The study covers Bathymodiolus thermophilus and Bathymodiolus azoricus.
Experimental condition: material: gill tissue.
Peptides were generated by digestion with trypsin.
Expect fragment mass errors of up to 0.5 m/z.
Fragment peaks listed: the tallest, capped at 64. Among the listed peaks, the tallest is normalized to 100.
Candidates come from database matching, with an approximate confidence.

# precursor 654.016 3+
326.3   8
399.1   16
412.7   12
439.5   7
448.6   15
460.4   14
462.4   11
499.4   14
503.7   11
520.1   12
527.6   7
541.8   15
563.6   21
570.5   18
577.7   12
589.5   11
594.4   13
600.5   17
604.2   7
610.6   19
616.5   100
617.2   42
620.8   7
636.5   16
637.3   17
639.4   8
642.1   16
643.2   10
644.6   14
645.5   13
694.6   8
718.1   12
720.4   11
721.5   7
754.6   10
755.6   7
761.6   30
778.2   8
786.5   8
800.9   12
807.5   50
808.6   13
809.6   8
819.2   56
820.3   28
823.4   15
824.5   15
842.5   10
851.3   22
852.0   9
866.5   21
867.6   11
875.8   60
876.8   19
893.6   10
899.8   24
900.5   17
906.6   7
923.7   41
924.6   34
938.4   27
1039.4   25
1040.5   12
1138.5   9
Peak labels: 460.4 y4+, 589.5 y5+, 720.4 y6+, 807.5 y7+, 906.6 y8+, 604.2 y11++, 718.1 y13++, 761.6 y14++, 819.2 y15++, 875.8 y16++, 923.7 y17++, 616.5 y17+++, 439.5 b4+, 639.4 b6+, 754.6 b7+, 499.4 b9++, 527.6 b10++, 577.7 b11++, 620.8 b12++, 808.6 y7+ iso1
Ranked matches:
1. LPIDSIDKDGVSMEVITK | secure, 99%
Monoisotopic mass: 1959.0234 Da; Bond coverage: 13 of 17; Observed mass: 1959.026 Da